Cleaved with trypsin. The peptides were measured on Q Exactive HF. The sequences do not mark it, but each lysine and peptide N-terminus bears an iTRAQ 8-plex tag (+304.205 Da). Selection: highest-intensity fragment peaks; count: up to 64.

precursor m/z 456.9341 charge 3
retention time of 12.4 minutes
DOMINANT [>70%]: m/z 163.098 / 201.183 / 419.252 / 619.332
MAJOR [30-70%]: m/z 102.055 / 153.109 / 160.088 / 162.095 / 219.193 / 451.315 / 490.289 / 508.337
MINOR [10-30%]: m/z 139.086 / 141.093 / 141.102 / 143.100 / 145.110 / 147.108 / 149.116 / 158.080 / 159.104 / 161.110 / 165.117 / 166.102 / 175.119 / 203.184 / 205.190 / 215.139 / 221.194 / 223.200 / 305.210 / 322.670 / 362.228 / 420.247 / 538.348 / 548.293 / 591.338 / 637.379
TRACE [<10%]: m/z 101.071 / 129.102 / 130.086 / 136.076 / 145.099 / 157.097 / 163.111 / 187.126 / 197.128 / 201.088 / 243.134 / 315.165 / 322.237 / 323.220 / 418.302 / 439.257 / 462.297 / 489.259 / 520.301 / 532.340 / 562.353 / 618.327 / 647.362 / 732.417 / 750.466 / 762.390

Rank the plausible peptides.
NAEIEGK - 99%

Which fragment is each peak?
| m/z | ion |
|---|---|
| 102.055 | imm E |
| 305.210 | whole tag |
| 419.252 | b1 |
| 451.315 | y1 |
| 462.297 | a2 |
| 490.289 | b2 |
| 508.337 | y2 |
| 591.338 | a3 |
| 619.332 | b3 |
| 637.379 | y3 |
| 732.417 | b4 |
| 750.466 | y4 |

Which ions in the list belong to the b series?
b1, b2, b3 and b4.

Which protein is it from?
Lysosome-associated membrane glycoprotein 5 (A0A3Q1FKC9), residues 88 to 94.

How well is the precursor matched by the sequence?
The expected m/z is 456.9363, making the error -4.8 ppm.